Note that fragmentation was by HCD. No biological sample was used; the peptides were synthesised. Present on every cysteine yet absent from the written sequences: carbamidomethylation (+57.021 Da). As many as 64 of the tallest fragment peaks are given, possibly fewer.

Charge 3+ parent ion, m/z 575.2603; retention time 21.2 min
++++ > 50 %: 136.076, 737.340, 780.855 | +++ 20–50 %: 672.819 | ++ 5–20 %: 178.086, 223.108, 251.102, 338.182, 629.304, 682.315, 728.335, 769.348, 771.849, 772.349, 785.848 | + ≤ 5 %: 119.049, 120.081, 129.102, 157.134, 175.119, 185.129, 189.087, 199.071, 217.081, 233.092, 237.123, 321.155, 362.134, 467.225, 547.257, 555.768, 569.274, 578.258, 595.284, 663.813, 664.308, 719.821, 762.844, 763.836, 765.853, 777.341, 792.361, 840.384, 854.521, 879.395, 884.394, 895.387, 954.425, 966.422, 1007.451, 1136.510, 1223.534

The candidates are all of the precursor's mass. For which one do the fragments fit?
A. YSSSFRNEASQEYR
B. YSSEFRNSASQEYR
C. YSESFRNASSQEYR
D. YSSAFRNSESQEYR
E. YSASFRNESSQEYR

Final answer: C, YSESFRNASSQEYR.

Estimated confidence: 0.99
What each peak is: 120.081 is immonium F; 136.076 is immonium Y; 175.119 is y1; 189.087 is internal-SE-CO; 199.071 is internal-SE-H2O; 217.081 is internal-SE; 223.108 is a2; 233.092 is b2-H2O; 251.102 is b2; 321.155 is y2-NH3; 338.182 is y2; 362.134 is b3-H2O; 467.225 is y3; 547.257 is y9-NH3^2; 555.768 is y9^2; 578.258 is y4-NH3; 595.284 is y4; 629.304 is y10^2; 663.813 is y11-H2O^2; 664.308 is y5-H2O; 672.819 is y11^2; 682.315 is y5; 728.335 is y12-H2O^2; 737.340 is y12^2; 769.348 is y6; 771.849 is y13-H2O^2; 772.349 is y13-NH3^2; 780.855 is y13^2; 840.384 is y7; 884.394 is b7; 954.425 is y8